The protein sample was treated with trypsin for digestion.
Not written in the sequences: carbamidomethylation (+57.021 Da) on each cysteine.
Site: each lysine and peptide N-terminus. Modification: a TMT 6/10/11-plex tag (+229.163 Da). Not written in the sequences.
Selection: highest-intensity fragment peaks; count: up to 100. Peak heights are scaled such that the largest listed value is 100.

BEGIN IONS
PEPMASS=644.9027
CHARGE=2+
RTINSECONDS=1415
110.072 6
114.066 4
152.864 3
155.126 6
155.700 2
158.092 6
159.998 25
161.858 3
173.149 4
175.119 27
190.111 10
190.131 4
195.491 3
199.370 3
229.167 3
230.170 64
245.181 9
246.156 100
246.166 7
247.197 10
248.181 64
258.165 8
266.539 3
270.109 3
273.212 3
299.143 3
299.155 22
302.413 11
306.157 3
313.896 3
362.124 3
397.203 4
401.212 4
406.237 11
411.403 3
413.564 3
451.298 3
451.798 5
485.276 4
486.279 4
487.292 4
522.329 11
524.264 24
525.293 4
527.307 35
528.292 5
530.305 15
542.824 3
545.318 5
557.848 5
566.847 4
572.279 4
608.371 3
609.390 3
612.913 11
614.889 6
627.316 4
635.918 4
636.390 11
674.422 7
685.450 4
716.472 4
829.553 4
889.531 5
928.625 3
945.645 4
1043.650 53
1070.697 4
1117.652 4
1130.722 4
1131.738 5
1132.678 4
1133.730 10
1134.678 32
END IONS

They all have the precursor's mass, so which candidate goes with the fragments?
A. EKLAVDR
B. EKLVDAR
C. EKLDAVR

Candidate B: EKLVDAR. The b and y ion matches total 4 for A, 8 for B and 4 for C.

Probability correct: 0.95
Matched peaks: y2 246.16; tag ion 230.17; b5 1043.65; y1 175.12; parent-NH3^2 636.39; b5^2 522.33; y1-NH3 158.09; b6^2 557.85; b2 716.47; b3 829.55; internal KLVD 685.45; b4 928.63